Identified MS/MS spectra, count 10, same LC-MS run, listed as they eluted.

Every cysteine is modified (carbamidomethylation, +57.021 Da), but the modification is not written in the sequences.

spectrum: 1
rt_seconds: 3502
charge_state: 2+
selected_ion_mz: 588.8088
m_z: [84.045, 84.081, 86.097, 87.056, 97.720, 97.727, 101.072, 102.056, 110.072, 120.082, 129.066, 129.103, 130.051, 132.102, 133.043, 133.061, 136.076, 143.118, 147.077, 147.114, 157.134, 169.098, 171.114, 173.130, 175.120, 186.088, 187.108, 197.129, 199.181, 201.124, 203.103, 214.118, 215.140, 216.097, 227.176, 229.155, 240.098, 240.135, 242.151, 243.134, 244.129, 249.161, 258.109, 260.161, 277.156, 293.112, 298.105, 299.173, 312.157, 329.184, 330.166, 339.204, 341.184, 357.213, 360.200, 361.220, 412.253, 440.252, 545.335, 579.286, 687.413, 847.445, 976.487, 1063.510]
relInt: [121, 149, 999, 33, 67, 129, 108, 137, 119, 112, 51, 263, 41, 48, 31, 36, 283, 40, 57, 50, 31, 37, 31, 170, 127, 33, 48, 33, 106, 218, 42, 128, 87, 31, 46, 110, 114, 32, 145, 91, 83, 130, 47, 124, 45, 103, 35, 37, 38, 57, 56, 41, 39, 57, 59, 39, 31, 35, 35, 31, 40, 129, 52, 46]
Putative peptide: LSECVNIVSR
ID confidence: 99%
Interpreted peaks:
175.120  y1
361.220  y3
687.413  y6
847.445  y7
976.487  y8
1063.510  y9
201.124  b2
330.166  b3
312.157  b3-H2O
173.130  a2
84.045  imm. E-H2O
86.097  imm. L/I
87.056  imm. N
102.056  imm. E
133.043  imm. C(cam)

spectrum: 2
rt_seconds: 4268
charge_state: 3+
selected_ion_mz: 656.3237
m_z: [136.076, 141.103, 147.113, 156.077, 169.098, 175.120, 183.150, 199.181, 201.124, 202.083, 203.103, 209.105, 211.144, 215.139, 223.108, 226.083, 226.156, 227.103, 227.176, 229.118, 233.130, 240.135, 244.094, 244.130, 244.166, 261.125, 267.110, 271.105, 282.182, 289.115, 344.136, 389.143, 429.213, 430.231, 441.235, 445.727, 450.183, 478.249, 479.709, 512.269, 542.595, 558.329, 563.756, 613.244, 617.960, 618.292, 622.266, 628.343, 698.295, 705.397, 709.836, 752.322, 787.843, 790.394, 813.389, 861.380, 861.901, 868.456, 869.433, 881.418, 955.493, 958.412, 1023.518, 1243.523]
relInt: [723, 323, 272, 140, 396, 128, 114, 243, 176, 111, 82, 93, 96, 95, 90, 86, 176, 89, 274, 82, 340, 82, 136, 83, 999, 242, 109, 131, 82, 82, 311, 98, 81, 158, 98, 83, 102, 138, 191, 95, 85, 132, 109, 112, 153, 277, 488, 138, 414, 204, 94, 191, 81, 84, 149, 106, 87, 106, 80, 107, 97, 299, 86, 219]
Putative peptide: LPEHAFADESYFKGEPK isolated at M+2
ID confidence: 99%
Interpreted peaks:
147.113  y1
244.166  y2
430.231  y4
558.329  y5
705.397  y6
868.456  y7
955.493  y8
478.249  y8++
813.389  y14++
542.595  y14+++
617.960  y16+++
211.144  b2
881.418  b8
226.156  y2-H2O
183.150  a2
136.076  imm. Y
618.292  y16+++ isotope

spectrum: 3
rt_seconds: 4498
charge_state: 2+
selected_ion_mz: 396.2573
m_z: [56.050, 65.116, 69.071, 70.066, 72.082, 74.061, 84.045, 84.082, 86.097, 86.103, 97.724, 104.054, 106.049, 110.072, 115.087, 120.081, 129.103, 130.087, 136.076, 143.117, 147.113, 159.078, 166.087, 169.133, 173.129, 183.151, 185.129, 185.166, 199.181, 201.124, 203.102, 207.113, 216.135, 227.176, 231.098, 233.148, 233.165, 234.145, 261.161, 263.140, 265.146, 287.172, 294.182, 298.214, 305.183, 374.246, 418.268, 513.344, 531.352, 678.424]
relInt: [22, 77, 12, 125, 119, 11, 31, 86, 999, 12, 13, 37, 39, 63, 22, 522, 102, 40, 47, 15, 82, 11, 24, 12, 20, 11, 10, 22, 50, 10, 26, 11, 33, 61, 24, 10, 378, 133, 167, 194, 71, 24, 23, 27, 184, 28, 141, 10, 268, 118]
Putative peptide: LFIIASK
ID confidence: 99%
Interpreted peaks:
147.113  y1
234.145  y2
305.183  y3
418.268  y4
531.352  y5
678.424  y6
261.161  b2
374.246  b3
129.103  y1-H2O
130.087  y1-NH3
216.135  y2-H2O
287.172  y3-H2O
201.124  y4-NH3++
513.344  y5-H2O
233.165  a2
159.078  internal AS
185.129  internal IA
199.181  internal II-CO
227.176  internal II
298.214  internal IIA
84.082  imm. K-NH3
86.097  imm. L/I
120.081  imm. F

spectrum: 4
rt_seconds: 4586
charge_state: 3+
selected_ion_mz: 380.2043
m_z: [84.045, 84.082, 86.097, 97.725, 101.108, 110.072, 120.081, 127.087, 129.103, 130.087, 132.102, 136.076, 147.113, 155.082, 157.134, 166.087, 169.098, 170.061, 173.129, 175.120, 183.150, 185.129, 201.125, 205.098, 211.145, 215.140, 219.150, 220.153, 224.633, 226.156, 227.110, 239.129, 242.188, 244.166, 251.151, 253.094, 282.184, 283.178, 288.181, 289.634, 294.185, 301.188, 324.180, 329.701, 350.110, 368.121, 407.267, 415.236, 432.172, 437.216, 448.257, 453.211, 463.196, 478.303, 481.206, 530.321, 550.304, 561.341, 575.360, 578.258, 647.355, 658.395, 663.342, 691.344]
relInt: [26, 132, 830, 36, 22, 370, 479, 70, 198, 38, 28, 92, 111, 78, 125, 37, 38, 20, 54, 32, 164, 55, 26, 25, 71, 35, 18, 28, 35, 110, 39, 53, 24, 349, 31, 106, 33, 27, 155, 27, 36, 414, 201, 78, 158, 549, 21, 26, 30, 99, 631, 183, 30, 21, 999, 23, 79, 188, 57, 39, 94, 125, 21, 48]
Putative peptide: HDDLPLFGPK
ID confidence: 99%
Interpreted peaks:
147.113  y1
244.166  y2
301.188  y3
448.257  y4
224.633  y4++
561.341  y5
658.395  y6
329.701  y6++
253.094  b2
368.121  b3
481.206  b4
578.258  b5
289.634  b5++
691.344  b6
129.103  y1-H2O
130.087  y1-NH3
226.156  y2-H2O
283.178  y3-H2O
350.110  b3-H2O
463.196  b4-H2O
453.211  a4
127.087  internal GP-CO
155.082  internal GP
183.150  internal LP-CO
205.098  internal FG
211.145  internal LP
415.236  internal PLFG
84.082  imm. K-NH3
86.097  imm. L/I
101.108  imm. K
110.072  imm. H
120.081  imm. F

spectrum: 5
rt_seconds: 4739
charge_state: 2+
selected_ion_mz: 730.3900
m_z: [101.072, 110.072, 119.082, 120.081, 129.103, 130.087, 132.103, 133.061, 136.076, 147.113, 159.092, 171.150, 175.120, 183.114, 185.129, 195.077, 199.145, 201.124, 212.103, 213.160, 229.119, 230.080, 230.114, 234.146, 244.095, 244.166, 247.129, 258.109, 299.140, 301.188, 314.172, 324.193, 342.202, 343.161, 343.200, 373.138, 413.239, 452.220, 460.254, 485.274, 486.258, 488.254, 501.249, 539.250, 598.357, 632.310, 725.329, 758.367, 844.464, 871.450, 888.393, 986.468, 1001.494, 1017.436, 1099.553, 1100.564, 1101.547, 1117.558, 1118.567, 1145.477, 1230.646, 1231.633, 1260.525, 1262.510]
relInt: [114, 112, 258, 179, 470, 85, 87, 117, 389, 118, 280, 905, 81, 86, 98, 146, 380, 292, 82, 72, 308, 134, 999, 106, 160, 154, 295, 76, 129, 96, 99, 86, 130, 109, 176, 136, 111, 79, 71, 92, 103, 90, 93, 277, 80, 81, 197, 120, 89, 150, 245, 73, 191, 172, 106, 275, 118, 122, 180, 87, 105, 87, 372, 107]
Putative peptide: TQISGEKQEVIDL
ID confidence: 99%
Interpreted peaks:
132.103  y1
247.129  y2
1230.646  y11
230.114  b2
343.200  b3
1001.494  b9
501.249  b9++
1100.564  b10
229.119  y2-H2O
342.202  y3-H2O
1099.553  y10-H2O
212.103  b2-H2O
485.274  internal KQEV
101.072  imm. Q

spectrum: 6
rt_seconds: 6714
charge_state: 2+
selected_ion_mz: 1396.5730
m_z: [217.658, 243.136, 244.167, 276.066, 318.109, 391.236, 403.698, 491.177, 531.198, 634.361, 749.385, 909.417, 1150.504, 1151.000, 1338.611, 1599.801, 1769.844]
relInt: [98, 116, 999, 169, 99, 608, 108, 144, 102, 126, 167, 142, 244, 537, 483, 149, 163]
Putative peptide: DCSEPLCCGLTCGGSDICDSGVFPK isolated at M+1
ID confidence: 90%
Interpreted peaks:
244.167  y2
391.236  y3
634.361  y6
749.385  y7
909.417  y8
1338.611  y13
1150.504  y21++
276.066  b2
491.177  internal LCCG
1151.000  y21++ isotope

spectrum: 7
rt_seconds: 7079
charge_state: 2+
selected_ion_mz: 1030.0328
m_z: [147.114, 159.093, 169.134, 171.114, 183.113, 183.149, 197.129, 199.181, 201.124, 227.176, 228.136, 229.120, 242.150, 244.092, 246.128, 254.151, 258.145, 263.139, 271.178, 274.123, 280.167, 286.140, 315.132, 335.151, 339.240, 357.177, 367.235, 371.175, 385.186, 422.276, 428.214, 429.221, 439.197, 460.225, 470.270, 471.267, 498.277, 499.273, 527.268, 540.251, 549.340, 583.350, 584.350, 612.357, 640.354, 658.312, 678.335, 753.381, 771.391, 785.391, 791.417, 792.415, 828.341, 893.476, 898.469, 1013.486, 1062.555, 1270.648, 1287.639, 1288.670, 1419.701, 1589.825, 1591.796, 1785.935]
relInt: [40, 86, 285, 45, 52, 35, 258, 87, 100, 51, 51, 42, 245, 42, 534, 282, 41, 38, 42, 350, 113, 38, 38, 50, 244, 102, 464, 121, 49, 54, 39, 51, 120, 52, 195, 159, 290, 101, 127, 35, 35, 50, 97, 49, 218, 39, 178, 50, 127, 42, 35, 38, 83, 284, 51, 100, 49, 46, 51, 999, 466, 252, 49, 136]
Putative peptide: CLPVGIMPEGTIISSVEEK
ID confidence: 99%
Interpreted peaks:
147.114  y1
678.335  y6
791.417  y7
1288.670  y12
1419.701  y13
1589.825  y15
1785.935  y17
893.476  y17++
274.123  b2
371.175  b3
527.268  b5
640.354  b6
771.391  b7
258.145  y2-H2O
1270.648  y12-H2O
753.381  b7-H2O
246.128  a2
499.273  a5
612.357  a6
169.134  internal PV-CO
171.114  internal GI
183.113  internal IS-H2O
197.129  internal PV
199.181  internal II-CO
201.124  internal IS
227.176  internal II
229.120  internal VE
254.151  internal PVG
367.235  internal LPVG
498.277  internal PVGIM

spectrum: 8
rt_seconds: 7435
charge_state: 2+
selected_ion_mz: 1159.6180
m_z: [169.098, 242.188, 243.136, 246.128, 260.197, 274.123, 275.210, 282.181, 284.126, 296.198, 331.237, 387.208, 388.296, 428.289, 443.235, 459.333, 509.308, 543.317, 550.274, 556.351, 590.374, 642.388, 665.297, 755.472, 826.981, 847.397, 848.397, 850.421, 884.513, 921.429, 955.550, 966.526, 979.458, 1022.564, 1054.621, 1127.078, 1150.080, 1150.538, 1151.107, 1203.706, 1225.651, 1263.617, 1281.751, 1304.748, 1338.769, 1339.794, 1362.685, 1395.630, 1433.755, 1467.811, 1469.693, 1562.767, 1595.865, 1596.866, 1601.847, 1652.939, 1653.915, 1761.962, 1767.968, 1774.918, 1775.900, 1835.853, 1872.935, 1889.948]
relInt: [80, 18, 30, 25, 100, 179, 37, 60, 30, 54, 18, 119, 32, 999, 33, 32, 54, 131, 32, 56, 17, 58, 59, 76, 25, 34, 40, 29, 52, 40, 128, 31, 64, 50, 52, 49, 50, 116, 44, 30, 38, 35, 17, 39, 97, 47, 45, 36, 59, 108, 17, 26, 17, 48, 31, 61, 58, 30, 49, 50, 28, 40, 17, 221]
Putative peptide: LCLYDGKEGNLVAEIVDPALK isolated at M+1
ID confidence: 99%
Interpreted peaks:
260.197  y2
331.237  y3
428.289  y4
543.317  y5
642.388  y6
755.472  y7
884.513  y8
955.550  y9
1054.621  y10
1281.751  y12
1338.769  y13
1467.811  y14
1652.939  y16
826.981  y16++
1767.968  y17
1022.564  y19++
274.123  b2
387.208  b3
550.274  b4
665.297  b5
850.421  b7
979.458  b8
1150.538  b10
1263.617  b11
1362.685  b12
1562.767  b14
1774.918  b16
1889.948  b17
242.188  y2-H2O
1872.935  b17-NH3
246.128  a2
169.098  internal PA
243.136  internal EI
282.181  internal PAL
284.126  internal DPA

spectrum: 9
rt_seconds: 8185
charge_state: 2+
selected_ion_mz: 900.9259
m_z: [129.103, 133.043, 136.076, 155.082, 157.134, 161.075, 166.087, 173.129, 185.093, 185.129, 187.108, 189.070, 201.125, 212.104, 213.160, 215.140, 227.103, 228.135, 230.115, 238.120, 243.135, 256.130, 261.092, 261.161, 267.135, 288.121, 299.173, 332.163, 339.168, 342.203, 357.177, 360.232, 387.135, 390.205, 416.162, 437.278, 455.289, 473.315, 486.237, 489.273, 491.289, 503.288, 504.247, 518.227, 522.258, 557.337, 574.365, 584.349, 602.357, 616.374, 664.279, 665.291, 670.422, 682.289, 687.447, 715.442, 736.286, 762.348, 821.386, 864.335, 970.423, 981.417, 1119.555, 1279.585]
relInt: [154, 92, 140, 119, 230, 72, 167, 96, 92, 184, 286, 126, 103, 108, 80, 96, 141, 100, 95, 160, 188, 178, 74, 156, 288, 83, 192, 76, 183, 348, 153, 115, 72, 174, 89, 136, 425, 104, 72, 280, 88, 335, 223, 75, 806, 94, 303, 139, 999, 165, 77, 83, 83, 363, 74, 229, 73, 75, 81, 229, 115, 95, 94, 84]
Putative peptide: AINPESGFFGVCPGTTF
ID confidence: 90%
Interpreted peaks:
166.087  y1
267.135  y2
522.258  y5
682.289  y6
185.129  b2
299.173  b3
1119.555  b11
1279.585  b12
504.247  y5-H2O
664.279  y6-H2O
157.134  a2
238.120  internal PGT-H2O
256.130  internal PGT
357.177  internal PGTT
416.162  internal CPGT
518.227  internal PESGF
665.291  internal PESGFF
133.043  imm. C(cam)

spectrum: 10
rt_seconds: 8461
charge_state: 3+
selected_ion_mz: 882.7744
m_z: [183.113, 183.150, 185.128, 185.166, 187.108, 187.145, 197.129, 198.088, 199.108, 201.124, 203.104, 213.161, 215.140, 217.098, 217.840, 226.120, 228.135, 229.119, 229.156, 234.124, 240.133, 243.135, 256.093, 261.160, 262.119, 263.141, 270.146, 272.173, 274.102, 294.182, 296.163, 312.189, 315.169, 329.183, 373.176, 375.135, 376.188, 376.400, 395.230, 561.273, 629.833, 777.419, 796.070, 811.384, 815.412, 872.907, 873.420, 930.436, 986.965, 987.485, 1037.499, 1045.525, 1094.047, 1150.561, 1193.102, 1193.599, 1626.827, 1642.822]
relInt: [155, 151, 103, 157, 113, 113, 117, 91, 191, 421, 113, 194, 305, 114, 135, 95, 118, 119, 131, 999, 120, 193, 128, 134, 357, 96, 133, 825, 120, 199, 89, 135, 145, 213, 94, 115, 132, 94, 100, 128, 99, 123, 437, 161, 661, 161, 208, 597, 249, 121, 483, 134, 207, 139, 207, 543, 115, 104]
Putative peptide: NFPTLTLDN(+0.98)GAEVLDDLDEIERR
ID confidence: 90%
Interpreted peaks:
1045.525  y8
815.412  y14++
872.907  y15++
930.436  y16++
986.965  y17++
1037.499  y18++
1094.047  y19++
1193.102  y21++
262.119  b2
234.124  a2
294.182  internal PTL-H2O
312.189  internal PTL
1193.599  y21++ isotope

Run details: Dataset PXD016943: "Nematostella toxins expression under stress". Species sampled: Nematostella vectensis. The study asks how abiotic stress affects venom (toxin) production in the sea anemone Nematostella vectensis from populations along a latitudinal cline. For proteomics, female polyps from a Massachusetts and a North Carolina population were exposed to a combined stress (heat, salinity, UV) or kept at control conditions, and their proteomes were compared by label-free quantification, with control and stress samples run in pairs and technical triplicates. Experimental condition: material: whole polyps (3 females pooled); strain: North Carolina population; treatment: control (20 °C, normal conditions). Proteolysis: trypsin. Acquisition: HCD on Q Exactive.